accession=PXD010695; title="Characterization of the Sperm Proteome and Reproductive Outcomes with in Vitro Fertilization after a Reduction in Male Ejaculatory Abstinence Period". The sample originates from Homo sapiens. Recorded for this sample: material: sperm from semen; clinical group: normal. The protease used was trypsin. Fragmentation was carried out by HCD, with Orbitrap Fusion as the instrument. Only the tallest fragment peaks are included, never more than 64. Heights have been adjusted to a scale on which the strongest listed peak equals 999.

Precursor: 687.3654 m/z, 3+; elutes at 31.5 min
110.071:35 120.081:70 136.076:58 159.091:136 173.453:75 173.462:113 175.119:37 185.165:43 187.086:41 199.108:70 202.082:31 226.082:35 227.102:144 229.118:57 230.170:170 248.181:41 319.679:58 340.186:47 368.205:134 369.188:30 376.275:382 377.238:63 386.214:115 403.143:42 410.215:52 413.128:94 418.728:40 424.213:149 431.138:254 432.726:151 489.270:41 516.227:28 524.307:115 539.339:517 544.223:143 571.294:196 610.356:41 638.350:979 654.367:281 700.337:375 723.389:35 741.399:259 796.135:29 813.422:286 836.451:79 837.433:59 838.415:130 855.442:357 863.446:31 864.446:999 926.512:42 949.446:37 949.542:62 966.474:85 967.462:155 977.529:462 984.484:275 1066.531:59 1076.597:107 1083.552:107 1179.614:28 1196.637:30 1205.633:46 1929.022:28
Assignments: 120.081 -> F immonium | 136.076 -> Y immonium | 199.108 -> internal PE-CO | 202.082 -> internal NS | 227.102 -> internal PE | 229.118 -> internal VE | 230.170 -> tag ion | 340.186 -> internal PEL | 376.275 -> y1 | 377.238 -> b1 | 524.307 -> b2 | 539.339 -> y2 | 610.356 -> a3 | 638.350 -> b3 | 654.367 -> y3 | 723.389 -> y4-H2O | 741.399 -> y4 | 836.451 -> a5 | 837.433 -> y5-H2O | 838.415 -> y5-NH3 | 855.442 -> y5 | 864.446 -> b5 | 966.474 -> y6-H2O | 967.462 -> y6-NH3 | 977.529 -> b6 | 984.484 -> y6 | 1066.531 -> y7-NH3 | 1076.597 -> b7 | 1083.552 -> y7 | 1179.614 -> y8-NH3 | 1196.637 -> y8 | 1205.633 -> b8
Proposed peptide: [TMT6plex]-FFNPELVENSDYK[TMT6plex] (high, 99%)
Modifications: a TMT 6/10/11-plex tag on the N-terminus and a TMT 6/10/11-plex tag on K13
Intensity explained: 68%
Bonds covered: 11 of 12
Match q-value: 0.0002
Observed mass: 2059.074 Da
Residues whose order the peaks leave open: P4-E5